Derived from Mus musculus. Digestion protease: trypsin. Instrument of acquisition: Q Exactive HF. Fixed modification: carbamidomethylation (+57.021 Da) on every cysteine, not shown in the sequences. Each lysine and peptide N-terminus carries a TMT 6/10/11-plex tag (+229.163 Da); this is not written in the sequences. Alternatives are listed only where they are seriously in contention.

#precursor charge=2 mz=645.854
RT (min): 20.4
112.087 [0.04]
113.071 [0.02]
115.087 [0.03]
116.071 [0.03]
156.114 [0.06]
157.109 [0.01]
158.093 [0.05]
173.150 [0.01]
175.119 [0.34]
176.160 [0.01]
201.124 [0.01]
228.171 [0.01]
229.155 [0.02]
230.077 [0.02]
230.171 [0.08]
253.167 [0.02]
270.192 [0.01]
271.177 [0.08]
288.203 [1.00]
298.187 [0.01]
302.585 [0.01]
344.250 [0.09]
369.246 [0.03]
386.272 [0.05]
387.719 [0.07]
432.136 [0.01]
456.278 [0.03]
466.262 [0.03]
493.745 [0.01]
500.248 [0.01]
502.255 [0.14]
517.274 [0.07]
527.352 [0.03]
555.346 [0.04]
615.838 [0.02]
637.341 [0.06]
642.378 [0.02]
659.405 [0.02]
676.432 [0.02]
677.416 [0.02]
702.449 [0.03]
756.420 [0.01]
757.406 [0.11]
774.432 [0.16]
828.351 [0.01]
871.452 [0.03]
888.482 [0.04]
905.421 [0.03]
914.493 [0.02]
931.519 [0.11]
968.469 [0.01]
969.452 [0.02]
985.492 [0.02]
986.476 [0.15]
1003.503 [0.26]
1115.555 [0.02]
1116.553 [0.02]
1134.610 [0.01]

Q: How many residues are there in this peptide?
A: Peptide length = 9 residues.

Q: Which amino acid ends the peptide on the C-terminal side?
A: Arginine [R].

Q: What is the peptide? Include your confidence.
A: {"RSVSDNDIR": "firm, 99%"}

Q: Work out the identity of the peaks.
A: imm R-17 = 112.09, y1-18 = 157.11, y1-17 = 158.09, y1 = 175.12, int(DN) = 230.08, tag ion = 230.17, y2-18 = 270.19, y2-17 = 271.18, y2 = 288.20, b1 = 386.27, b5^2 = 387.72, int(SDND) = 432.14, b2-17 = 456.28, b7-17^2 = 493.75, y4-17 = 500.25, b7^2 = 502.26, y4 = 517.27, b3-17 = 555.35, parent-17^2 = 637.34, b4-17 = 642.38, b4 = 659.41, b5-18 = 756.42, b5-17 = 757.41, b5 = 774.43, b6-17 = 871.45, b6 = 888.48, b7-18 = 985.49, b7-17 = 986.48, b7 = 1003.50